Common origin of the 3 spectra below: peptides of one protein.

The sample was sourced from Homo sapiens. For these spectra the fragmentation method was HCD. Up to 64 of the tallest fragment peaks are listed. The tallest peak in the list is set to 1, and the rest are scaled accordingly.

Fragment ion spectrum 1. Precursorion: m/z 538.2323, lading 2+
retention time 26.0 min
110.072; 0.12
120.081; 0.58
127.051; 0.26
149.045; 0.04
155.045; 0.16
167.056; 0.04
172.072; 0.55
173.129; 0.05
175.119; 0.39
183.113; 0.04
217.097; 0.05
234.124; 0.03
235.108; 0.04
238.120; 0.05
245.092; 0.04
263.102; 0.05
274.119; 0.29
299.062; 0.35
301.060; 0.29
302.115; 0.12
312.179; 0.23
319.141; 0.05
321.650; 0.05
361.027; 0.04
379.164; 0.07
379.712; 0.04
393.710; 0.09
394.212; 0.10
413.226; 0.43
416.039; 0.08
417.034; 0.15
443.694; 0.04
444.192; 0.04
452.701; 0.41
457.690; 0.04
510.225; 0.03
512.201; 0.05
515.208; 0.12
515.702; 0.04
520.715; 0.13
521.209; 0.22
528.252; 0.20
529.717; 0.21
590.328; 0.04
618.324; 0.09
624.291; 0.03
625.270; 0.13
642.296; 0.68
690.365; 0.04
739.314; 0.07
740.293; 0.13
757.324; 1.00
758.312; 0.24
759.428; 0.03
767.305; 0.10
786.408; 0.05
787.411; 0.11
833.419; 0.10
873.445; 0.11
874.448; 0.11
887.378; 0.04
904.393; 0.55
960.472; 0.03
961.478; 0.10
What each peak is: 175.119 -> y1 | 312.179 -> y2 | 413.226 -> y3 | 528.252 -> y4 | 642.296 -> y5 | 321.650 -> y5++ | 757.324 -> y6 | 379.164 -> y6++ | 904.393 -> y7 | 452.701 -> y7++ | 172.072 -> b2 | 319.141 -> b3 | 624.291 -> y5-H2O | 625.270 -> y5-NH3 | 739.314 -> y6-H2O | 740.293 -> y6-NH3 | 443.694 -> y7-H2O++ | 155.045 -> b2-NH3 | 302.115 -> b3-NH3 | 529.717 -> parent-NH3++ | 235.108 -> internal FD-CO | 263.102 -> internal FD | 110.072 -> imm H | 120.081 -> imm F | 444.192 -> y7-H2O++ M+1
Peptide: GNFDNDTHR
Estimated probability: 0.99

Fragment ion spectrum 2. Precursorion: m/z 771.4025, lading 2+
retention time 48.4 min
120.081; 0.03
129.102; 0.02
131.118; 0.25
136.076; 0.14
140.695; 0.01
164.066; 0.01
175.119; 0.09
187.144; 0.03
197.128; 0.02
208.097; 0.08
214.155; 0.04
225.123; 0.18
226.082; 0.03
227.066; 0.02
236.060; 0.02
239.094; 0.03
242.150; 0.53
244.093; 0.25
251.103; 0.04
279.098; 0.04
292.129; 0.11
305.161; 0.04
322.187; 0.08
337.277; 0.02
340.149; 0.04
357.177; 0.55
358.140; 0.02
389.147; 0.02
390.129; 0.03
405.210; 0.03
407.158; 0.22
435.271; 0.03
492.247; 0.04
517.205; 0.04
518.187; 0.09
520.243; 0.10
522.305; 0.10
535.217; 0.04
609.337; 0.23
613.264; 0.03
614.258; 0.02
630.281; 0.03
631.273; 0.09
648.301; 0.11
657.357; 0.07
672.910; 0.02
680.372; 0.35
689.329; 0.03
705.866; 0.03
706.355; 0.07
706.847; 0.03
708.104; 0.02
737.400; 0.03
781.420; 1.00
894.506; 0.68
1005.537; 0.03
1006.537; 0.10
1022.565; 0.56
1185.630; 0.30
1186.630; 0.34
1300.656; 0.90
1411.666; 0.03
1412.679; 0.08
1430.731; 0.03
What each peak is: 175.119 -> y1 | 322.187 -> y2 | 435.271 -> y3 | 522.305 -> y4 | 609.337 -> y5 | 680.372 -> y6 | 781.420 -> y7 | 894.506 -> y8 | 1022.565 -> y9 | 1185.630 -> y10 | 1300.656 -> y11 | 242.150 -> b2 | 357.177 -> b3 | 520.243 -> b4 | 648.301 -> b5 | 305.161 -> y2-NH3 | 1005.537 -> y9-NH3 | 225.123 -> b2-NH3 | 340.149 -> b3-NH3 | 631.273 -> b5-NH3 | 214.155 -> a2 | 492.247 -> a4 | 244.093 -> internal QD | 251.103 -> internal DY-CO | 279.098 -> internal DY | 292.129 -> internal YQ | 407.158 -> internal QDY | 535.217 -> internal QDYQ | 120.081 -> imm F | 136.076 -> imm Y | 1186.630 -> y10 M+1
Peptide: IQDYQITASSIFR
Estimated probability: 0.99

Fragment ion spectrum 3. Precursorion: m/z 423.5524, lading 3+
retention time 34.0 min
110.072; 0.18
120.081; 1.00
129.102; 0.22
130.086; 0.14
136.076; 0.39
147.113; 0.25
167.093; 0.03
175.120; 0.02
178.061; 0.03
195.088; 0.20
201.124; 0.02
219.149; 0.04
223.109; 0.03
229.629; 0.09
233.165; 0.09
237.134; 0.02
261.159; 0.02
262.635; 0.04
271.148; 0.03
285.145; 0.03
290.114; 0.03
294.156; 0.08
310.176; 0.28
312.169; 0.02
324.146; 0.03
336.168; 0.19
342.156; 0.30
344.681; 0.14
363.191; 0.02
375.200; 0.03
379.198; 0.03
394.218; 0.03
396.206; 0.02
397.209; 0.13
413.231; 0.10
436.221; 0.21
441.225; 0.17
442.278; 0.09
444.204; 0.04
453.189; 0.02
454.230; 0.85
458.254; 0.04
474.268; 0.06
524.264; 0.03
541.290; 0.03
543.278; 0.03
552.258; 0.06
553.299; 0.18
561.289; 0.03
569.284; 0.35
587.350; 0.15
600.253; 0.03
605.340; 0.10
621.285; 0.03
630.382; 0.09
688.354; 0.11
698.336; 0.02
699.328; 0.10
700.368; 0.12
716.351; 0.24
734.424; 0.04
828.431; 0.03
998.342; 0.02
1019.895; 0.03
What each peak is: 147.113 -> y1 | 310.176 -> y2 | 397.209 -> y3 | 454.230 -> y4 | 553.299 -> y5 | 700.368 -> y6 | 828.431 -> y7 | 561.289 -> y10++ | 342.156 -> b3 | 441.225 -> b4 | 569.284 -> b5 | 285.145 -> b5++ | 716.351 -> b6 | 129.102 -> y1-H2O | 130.086 -> y1-NH3 | 379.198 -> y3-H2O | 436.221 -> y4-H2O | 524.264 -> y9-NH3++ | 324.146 -> b3-H2O | 552.258 -> b5-NH3 | 698.336 -> b6-H2O | 699.328 -> b6-NH3 | 413.231 -> a4 | 541.290 -> a5 | 688.354 -> a6 | 167.093 -> internal GH-CO | 195.088 -> internal GH | 237.134 -> internal HV | 294.156 -> internal GHV | 375.200 -> internal VQF | 474.268 -> internal VQFV | 110.072 -> imm H | 120.081 -> imm F | 136.076 -> imm Y
Peptide: FGHVQFVGSYK
Estimated probability: 0.99

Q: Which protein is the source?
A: EGF-like repeat and discoidin I-like domain-containing protein 3 (EDIL3, O43854).

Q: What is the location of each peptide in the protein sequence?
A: IQDYQITASSIFR (330-342), FGHVQFVGSYK (399-409), GNFDNDTHR (435-443).

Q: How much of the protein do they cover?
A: Covered: 33 of 480 residues = 7%.